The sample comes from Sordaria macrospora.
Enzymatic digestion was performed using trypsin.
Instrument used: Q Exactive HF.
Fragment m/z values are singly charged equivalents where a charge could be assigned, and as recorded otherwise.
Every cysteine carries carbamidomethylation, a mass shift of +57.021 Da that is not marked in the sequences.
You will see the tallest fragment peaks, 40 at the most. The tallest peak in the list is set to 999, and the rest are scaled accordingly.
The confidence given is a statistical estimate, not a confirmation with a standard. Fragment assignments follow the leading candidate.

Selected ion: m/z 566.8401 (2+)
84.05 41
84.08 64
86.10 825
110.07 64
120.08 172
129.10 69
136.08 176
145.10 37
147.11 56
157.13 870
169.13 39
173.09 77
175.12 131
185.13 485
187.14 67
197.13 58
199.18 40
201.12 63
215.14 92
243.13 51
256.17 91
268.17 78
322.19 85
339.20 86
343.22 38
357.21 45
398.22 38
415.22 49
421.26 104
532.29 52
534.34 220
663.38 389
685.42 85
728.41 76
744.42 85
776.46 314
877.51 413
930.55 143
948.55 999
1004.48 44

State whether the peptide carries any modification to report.
None to report.

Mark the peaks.
175.12 = y1+ | 322.19 = y2+ | 421.26 = y3+ | 534.34 = y4+ | 663.38 = y5+ | 776.46 = y6+ | 877.51 = y7+ | 948.55 = y8+ | 185.13 = b2+ | 256.17 = b3+ | 357.21 = b4+ | 930.55 = y8-H2O+ | 339.20 = b4-H2O+ | 157.13 = a2+ | 145.10 = internal AT-CO | 173.09 = internal AT | 187.14 = internal TL-CO | 197.13 = internal TL-H2O | 215.14 = internal TL | 243.13 = internal LE | 415.22 = internal ATLE | 84.05 = E-H2O immonium | 86.10 = L/I immonium | 120.08 = F immonium

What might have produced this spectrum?
1. AIATLELVFR - 99%

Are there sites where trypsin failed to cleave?
It has none.

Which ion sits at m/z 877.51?
For m/z 877.51, the assignment is y7+: the last 7 residues (TLELVFR), charge 1+.

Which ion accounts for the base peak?
Identity of m/z 948.55: y8+ - the last 8 residues (ATLELVFR), charge 1+.

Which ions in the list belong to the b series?
b2, b3 and b4.